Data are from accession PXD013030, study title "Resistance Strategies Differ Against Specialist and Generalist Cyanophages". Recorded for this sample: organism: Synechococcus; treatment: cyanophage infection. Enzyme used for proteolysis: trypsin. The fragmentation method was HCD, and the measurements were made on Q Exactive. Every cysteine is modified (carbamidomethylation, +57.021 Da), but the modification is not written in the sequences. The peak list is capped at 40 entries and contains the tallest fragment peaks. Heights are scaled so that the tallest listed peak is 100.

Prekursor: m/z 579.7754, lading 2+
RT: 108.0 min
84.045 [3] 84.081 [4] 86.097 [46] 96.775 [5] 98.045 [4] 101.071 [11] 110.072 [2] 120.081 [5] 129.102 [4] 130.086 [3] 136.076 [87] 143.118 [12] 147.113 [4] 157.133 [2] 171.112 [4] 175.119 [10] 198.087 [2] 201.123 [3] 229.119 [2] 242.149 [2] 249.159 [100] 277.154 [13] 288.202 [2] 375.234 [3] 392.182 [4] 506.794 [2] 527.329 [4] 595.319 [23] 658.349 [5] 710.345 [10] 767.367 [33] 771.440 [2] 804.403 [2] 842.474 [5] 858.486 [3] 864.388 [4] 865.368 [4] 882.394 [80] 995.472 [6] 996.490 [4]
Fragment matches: 175.119: y1 | 288.202: y2 | 375.234: y3 | 595.319: y5 | 710.345: y6 | 767.367: y7 | 882.394: y8 | 995.472: y9 | 277.154: b2 | 392.182: b3 | 864.388: y8-18 | 865.368: y8-17 | 249.159: a2 | 201.123: int(SL) | 229.119: int(ID) | 86.097: imm(L/I) | 136.076: imm(Y)
Proposed peptide: YIDGN(deam)GYSLR (0.99)
Elemental formula: C51H75N13O18
Calculated mass: 1157.5353 Da
Mass error: +0.8 ppm
Matched intensity: 82%
Bond coverage: 8 of 9
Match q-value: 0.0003
Order taken from the database: G6-Y7